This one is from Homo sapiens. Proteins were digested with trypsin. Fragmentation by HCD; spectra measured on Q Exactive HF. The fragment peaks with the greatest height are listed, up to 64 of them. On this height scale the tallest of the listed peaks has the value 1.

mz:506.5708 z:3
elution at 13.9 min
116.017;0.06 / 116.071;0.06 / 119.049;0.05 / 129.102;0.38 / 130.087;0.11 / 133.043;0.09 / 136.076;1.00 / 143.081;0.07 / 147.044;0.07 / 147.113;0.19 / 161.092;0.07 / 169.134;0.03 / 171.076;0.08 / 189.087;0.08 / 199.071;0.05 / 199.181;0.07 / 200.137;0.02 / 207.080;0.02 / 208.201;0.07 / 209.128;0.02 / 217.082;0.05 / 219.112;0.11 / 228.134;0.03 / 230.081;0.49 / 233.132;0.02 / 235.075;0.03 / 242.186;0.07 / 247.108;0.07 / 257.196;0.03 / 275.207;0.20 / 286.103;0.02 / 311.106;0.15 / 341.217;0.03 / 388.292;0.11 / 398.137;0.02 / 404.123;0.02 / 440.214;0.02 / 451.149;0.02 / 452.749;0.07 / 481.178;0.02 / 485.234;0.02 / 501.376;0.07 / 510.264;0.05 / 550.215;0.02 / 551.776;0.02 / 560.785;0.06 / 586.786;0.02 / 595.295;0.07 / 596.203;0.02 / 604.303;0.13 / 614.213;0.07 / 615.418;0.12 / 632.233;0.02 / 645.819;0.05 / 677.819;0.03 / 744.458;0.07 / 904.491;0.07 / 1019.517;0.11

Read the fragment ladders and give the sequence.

Taking the precursor at m/z 506.5708 with its charge of 3+, we get a neutral mass of 1516.691 Da.

y ions read from the C-terminal end; the starting point is water plus a proton (19.018):
y1 147.113: +128.095 = K
y2 275.207: +128.094 = K
y3 388.292: +113.085 = L/I
y4 501.376: +113.084 = L/I
y5 615.418: +114.042 = N
y6 744.458: +129.040 = E
y7 904.491: +160.033 = C(+57.02)
y8 1019.517: +115.026 = D
Last y -> MH+ (whole peptide): 498.18 = a gap, not read here

b series read N-terminus first; origin at a proton (1.007):
b2 311.106: +310.099 = maybe M(+15.99) + Y; order not shown
b3 398.137: +87.031 = S
b5 614.213: +216.076 = maybe D + T, or E + S; order not shown

Joining the ladders at b 398.137 and y 1019.517: 101.05 = T

Reading, N- to C-terminus: {310.099}STDC[Carbamidomethyl]ENLLKK (unresolved stretches are given as masses). Leu and Ile weigh the same, so both are written L.

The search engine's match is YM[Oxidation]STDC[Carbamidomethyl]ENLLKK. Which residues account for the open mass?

YM[Oxidation] accounts for the 310.099 gap (calc. 310.099).
Total: 1516.690 Da calculated, 1516.691 Da from the precursor.

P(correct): 99%
What each peak is:
y1-H2O: 129.102
y1-NH3: 130.087
immonium C(cam): 133.043
immonium Y: 136.076
y1: 147.113
internal ST-CO: 161.092
internal ST-H2O: 171.076
internal ST: 189.087
internal TD-H2O: 199.071
internal M[Oxidation]S-CO: 207.080
internal TD: 217.082
internal NL: 228.134
internal M[Oxidation]S: 235.075
internal LK: 242.186
b2-CH4SO: 247.108
y2-H2O: 257.196
y2: 275.207
b2: 311.106
internal NLL: 341.217
y3: 388.292
b3: 398.137
internal C[Carbamidomethyl]EN: 404.123
internal M[Oxidation]STD: 451.149
y7 2+: 452.749
b4-H2O: 481.178
prec-CH4SO 3+: 485.234
y4: 501.376
y8 2+: 510.264
b5-CH4SO: 550.215
y9-H2O 2+: 551.776
y9 2+: 560.785
y10-H2O 2+: 595.295
b5-H2O: 596.203
y10 2+: 604.303
b5: 614.213
y5: 615.418
y11-CH4SO 2+: 645.819
y11 2+: 677.819
y6: 744.458
y7: 904.491
y8: 1019.517